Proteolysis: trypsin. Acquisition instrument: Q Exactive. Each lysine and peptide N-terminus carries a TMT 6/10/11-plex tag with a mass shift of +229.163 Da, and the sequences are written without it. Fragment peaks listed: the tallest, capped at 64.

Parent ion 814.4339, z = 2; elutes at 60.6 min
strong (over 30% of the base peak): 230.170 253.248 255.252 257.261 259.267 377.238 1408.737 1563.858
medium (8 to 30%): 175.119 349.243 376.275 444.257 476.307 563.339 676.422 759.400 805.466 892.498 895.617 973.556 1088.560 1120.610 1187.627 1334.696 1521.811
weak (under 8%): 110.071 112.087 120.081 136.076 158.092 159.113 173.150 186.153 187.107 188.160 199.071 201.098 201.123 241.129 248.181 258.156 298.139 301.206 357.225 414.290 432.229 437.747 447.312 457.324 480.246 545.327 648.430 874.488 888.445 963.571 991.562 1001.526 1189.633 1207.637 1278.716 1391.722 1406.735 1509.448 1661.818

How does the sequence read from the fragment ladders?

Neutral precursor mass: 1626.853 Da, from m/z 814.4339 at charge 2+.

b series | from N-terminus | start H+ (1.007):
b1 377.238: +376.231 = F with the terminal +229.16
b2 476.307: +99.069 = V
b3 563.339: +87.032 = S
b4 676.422: +113.083 = L/I
b5 805.466: +129.044 = E
b6 892.498: +87.032 = S
b7 991.562: +99.064 = V
b8 1120.610: +129.048 = E
b9 1207.637: +87.027 = S
Gap between the last b ion and the whole peptide (MH+, less water): 402.21 = a gap of unknown composition

From these steps alone: FVSLESVES<gap 402.21>. I and L are not distinguished.

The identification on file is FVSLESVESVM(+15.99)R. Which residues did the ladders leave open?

Gap 402.21 -> VM(+15.99)R (402.205)
Whole peptide: calculated 1626.849 Da, measured 1626.853.

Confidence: 0.99
Fragment assignments: {"whole tag": 230.170, "b1+": 377.238, "y1+": 175.119, "b5+": 805.466, "b6+": 892.498, "a1+": 349.243, "b3+": 563.339, "y10-CH4SO+": 1088.560, "b2+": 476.307, "y4-CH4SO+": 444.257, "b8+": 1120.610, "y11-CH4SO+": 1187.627, "y7-CH4SO+": 759.400, "b4+": 676.422, "b7-H2O+": 973.556, "b7+": 991.562, "y1-NH3+": 158.092, "b6-H2O+": 874.488, "b9-H2O+": 1189.633, "a7+": 963.571, "y3-CH4SO+": 357.225, "y9-CH4SO+": 1001.526, "imm(R-NH3)": 112.087, "imm(F)": 120.081, "y2-CH4SO+": 258.156, "b9+": 1207.637, "y8-CH4SO+": 888.445, "a4+": 648.430, "b3-H2O+": 545.327}